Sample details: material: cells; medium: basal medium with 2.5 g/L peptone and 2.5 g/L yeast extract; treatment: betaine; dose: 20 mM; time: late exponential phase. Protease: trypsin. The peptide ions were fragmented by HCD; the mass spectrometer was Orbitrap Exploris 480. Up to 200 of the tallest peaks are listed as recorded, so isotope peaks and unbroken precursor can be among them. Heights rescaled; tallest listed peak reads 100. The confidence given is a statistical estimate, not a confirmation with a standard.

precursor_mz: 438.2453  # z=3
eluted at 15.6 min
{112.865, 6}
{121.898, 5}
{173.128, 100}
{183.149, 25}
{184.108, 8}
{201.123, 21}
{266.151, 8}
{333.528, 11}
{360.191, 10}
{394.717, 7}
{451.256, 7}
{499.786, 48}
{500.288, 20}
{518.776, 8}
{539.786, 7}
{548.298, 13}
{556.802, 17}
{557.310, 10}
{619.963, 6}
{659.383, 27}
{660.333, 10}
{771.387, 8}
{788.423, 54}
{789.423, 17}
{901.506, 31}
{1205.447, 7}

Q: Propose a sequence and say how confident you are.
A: SLNPIEENIRK 0.99

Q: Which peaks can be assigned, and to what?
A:
| m/z | ion |
|---|---|
| 173.13 | a2 |
| 201.12 | b2 |
| 394.72 | y6^2+ |
| 451.26 | y7^2+ |
| 499.79 | y8^2+ |
| 500.29 | y8^2+ isotope |
| 548.30 | y9-NH3^2+ |
| 556.80 | y9^2+ |
| 659.38 | y5 |
| 771.39 | y6-NH3 |
| 788.42 | y6 |
| 789.42 | y6 isotope |
| 901.51 | y7 |

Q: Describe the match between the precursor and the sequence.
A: The calculated m/z comes out at 438.2455, for an error of -0.5 ppm.

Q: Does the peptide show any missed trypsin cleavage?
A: 1, after R10.

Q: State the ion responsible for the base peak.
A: m/z 173.128 corresponds to a2, i.e. the first 2 residues (SL), charge 1+, minus CO.

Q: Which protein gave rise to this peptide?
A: YicC family protein (CPZ25_006725, A0A4P9C8D9), residues 40 to 50.